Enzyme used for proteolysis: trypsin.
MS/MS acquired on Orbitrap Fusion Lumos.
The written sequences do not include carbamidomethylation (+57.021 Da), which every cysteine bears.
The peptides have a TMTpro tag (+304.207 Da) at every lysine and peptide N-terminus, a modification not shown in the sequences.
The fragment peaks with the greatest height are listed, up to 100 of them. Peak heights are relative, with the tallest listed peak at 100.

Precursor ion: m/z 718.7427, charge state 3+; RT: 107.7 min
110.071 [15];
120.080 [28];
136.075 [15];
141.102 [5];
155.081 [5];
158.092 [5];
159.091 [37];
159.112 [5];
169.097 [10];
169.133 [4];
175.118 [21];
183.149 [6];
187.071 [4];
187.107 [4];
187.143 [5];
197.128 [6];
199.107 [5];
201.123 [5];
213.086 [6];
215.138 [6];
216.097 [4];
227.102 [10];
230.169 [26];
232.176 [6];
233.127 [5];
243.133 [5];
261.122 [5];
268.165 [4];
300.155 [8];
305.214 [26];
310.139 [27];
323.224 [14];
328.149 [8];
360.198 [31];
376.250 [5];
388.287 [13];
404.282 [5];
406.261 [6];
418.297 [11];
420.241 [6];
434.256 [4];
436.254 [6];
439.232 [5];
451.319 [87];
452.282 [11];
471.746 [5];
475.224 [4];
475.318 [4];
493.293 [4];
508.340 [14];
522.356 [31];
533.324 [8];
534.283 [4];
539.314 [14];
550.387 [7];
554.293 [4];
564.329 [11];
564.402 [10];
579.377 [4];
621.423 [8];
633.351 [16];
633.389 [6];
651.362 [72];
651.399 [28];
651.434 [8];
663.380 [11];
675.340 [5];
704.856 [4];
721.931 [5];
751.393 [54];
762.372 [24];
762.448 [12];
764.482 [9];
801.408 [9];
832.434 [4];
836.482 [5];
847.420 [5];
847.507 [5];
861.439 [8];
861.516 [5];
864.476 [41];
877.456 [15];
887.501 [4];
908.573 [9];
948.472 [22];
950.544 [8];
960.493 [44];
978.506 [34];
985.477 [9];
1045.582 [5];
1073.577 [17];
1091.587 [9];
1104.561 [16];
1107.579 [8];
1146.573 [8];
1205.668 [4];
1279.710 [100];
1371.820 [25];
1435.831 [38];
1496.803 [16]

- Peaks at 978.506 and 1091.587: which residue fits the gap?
  The peaks are 113.081 apart, matching leucine or isoleucine (L/I) with residue mass 113.084.

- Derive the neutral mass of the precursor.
  2153.206 Da, from (m/z − 1.00728) × 3.

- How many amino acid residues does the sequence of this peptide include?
  It contains 15 residues.

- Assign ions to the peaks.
  451.32: y1, 522.36: y2, 651.40: y3, 764.48: y4, 950.54: y6, 406.26: b1, 493.29: b2, 564.33: b3, 651.36: b4, 877.46: b6, 978.51: b7, 1091.59: b8, 633.39: y3-H2O, 633.35: b4-H2O, 960.49: b7-H2O, 1073.58: b8-H2O, 300.16: int. LGE, 310.14: int. PET-H2O, 328.15: int. PET, 305.21: cleaved tag

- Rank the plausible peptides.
  TSASPETLLGEIEAK
Confidence: 99%

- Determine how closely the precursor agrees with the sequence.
  Theoretical m/z = 718.7432, thus error = -0.6 ppm.